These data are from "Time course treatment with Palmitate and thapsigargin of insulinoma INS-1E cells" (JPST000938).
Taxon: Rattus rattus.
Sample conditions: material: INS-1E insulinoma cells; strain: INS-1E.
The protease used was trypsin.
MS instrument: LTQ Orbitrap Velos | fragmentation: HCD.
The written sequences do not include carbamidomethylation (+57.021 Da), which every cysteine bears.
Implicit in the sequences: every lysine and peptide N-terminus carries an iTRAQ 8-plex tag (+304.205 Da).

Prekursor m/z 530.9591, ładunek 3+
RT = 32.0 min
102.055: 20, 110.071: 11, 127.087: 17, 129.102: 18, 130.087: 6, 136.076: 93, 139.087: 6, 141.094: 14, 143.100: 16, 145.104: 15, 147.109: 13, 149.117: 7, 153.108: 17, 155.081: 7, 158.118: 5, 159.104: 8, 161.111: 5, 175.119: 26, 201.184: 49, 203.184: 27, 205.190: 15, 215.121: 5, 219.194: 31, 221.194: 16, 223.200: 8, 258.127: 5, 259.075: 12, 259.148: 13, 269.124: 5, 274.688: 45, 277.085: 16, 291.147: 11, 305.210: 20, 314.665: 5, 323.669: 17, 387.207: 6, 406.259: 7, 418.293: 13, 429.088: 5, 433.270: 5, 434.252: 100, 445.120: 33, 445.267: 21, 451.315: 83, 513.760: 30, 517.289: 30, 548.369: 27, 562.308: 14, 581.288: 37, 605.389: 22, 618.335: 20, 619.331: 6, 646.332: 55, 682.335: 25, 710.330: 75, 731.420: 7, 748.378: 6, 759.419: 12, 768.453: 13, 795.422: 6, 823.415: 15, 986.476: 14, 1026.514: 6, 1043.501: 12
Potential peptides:
1. EM[+15.9949]ELYGPK (confidence 0.99)
Monoisotopic mass: 1589.8585 Da
Matched intensity: 58%
Source protein: Chromobox 8 (Cbx8, A6HL67)
Location: 63-70
Assignments: y(1) = 451.32, y(2) = 548.37, y(2) 2+ = 274.69, y(3) = 605.39, y(4) = 768.45, b(1) = 434.25, b(2) = 581.29, b(3) = 710.33, b(4) = 823.42, b(5) = 986.48, b(6) = 1043.50, b(2)-CH4SO = 517.29, b(3)-CH4SO = 646.33, b(4)-CH4SO = 759.42, a(1) = 406.26, a(3) = 682.34, a(4) = 795.42, int GP-CO = 127.09, int GP = 155.08, int M[+15.9949]E-H2O = 259.08, int M[+15.9949]E = 277.09, immonium E = 102.06, immonium Y = 136.08, intact tag = 305.21